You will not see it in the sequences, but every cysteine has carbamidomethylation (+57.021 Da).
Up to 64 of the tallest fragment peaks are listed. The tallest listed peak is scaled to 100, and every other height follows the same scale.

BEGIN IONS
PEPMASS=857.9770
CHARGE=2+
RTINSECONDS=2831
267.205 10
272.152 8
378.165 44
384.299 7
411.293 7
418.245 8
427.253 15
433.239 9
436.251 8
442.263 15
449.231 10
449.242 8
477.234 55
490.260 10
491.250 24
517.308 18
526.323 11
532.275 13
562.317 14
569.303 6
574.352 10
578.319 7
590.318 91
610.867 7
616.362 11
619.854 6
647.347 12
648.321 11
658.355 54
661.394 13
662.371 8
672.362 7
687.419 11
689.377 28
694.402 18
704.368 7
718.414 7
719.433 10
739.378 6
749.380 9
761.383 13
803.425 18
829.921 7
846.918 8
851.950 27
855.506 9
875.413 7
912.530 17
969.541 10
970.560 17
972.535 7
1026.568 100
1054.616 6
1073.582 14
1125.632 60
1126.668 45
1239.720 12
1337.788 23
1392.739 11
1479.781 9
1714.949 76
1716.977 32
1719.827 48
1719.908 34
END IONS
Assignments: 517.308 (y5), 687.419 (y7 +GL), 855.506 (y9 +PA), 912.530 (y10 +G), 969.541 (y11 +G), 1026.568 (y12 +G), 1125.632 (y13 +V), 619.854 (y14++ +I), 1337.788 (y15 +V), 378.165 (b3 +YDV), 477.234 (b4 +V), 590.318 (b5 +I), 689.377 (b6 +V), 803.425 (b8 +GG), 610.867 (y14-H2O++), 449.242 (a4), 661.394 (a6), 1714.949 (prec), 411.293 (int. VVIV), 427.253 (int. DVVI)
Candidates:
1. YDVVIVGGGPAGLSAAIR, very high, 99%
Modifications: none; Precursor mass error: -1.1 ppm; From protein: Electron transfer flavoprotein-ubiquinone oxidoreductase (fzeA, A0A0H3C7Z9); Location: 12-29; Taxon: Caulobacter vibrioides; Neutral mass: 1713.939 Da; Order taken from the database: Y1-V3, P10-A11, G12-L13, S14-R18

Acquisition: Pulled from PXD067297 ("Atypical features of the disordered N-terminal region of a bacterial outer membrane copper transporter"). organism=Caulobacter vibrioides NA1000. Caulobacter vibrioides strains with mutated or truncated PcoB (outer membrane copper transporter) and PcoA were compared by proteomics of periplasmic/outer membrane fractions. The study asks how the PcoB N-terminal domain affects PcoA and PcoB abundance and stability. Conditions of this sample: strain: NA1000; medium: PYE. Proteins were cut into peptides with trypsin. Recorded on timsTOF Pro.